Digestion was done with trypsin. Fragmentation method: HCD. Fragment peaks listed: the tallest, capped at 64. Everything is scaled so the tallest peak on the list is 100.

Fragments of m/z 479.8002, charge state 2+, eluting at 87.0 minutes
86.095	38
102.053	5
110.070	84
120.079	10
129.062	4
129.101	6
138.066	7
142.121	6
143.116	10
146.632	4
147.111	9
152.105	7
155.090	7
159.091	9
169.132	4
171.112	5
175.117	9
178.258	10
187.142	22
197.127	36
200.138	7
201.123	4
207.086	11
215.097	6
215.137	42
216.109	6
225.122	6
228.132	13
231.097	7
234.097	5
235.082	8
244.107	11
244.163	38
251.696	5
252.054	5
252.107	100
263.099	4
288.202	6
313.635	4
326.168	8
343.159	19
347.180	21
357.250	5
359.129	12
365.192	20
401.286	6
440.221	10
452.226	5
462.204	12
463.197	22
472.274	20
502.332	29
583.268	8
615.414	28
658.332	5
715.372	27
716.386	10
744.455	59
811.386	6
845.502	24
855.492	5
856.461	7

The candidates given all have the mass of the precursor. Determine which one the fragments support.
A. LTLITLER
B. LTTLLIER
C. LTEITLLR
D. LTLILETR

Best fit: C
Matched b and y ions per candidate: 4 for A, 4 for B, 8 for C and 4 for D.

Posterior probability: 99%
Labelled peaks:
86.095	immonium L/I
102.053	immonium E
175.117	y1
187.142	a2
197.127	b2-H2O
215.137	b2
288.202	y2
326.168	b3-H2O
401.286	y3
502.332	y4
615.414	y5
744.455	y6
845.502	y7